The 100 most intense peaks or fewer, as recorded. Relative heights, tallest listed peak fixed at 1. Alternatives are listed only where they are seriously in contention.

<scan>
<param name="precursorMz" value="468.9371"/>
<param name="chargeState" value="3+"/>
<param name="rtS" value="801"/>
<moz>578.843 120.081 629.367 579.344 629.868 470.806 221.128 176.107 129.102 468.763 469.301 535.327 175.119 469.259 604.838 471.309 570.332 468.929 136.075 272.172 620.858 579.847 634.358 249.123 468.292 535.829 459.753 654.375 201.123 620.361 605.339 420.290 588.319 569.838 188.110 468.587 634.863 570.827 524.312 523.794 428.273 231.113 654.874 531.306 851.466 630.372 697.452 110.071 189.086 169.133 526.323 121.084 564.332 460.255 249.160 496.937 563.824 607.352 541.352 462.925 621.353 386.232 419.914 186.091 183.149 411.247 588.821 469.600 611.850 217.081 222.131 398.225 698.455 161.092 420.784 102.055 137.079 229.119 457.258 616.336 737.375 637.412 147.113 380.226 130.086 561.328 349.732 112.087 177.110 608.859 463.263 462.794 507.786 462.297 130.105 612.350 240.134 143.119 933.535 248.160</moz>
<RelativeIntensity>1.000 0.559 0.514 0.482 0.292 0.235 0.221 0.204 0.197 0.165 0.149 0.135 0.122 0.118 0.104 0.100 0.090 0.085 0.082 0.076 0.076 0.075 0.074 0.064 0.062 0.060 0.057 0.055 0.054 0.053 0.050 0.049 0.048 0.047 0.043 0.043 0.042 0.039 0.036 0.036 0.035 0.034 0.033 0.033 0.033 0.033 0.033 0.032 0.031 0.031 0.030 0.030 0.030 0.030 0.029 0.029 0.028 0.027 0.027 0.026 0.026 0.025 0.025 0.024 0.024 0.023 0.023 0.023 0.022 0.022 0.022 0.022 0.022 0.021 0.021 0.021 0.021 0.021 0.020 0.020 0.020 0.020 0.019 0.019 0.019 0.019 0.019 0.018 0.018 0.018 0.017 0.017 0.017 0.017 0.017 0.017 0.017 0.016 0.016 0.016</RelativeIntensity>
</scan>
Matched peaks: 175.119 [y1 +R], 428.273 [y3 +PR], 541.352 [y4 +L], 470.806 [y8 2+], 535.327 [y9 2+ +E], 578.843 [y10 2+ +S], 386.232 [y10 3+], 629.367 [y11 2+ +T], 419.914 [y11 3+], 249.123 [b2 +FT], 411.247 [y3-NH3], 637.412 [y5-NH3], 462.297 [y8-NH3 2+], 526.323 [y9-H2O 2+], 569.838 [y10-H2O 2+], 570.332 [y10-NH3 2+], 620.361 [y11-H2O 2+], 620.858 [y11-NH3 2+], 231.113 [b2-H2O], 221.128 [a2], 161.092 [internal TS-CO], 189.086 [internal TS], 217.081 [internal SE], 102.055 [imm. E], 112.087 [imm. R-NH3], 120.081 [imm. F], 121.084 [imm. F M+1], 222.131 [a2 M+1], 471.309 [y8 2+ M+1], 535.829 [y9 2+ M+1], 579.344 [y10 2+ M+1], 579.847 [y10 2+ M+2], 629.868 [y11 2+ M+1], 630.372 [y11 2+ M+2]
Proposed sequence: FTSETGKILPRR
Reliability: 99%
Competing matches: n/a
Elemental formula: C62H105N19O18
Theoretical neutral mass: 1403.7885 Da
Precursor mass error: +0.7 ppm
Matched intensity: 62%
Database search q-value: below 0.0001
Order not fixed by the main ion series: T5-I8, P10-R11

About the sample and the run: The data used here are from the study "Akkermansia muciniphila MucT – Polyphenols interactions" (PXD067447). organism=Akkermansia muciniphila ATCC BAA-835. Sample details: strain: MucT (ATCC BAA-835); material: cells; medium: basal medium; treatment: vehicle control; time: 12 h. The enzyme used for digestion was trypsin. These are HCD spectra acquired on Orbitrap Exploris 480.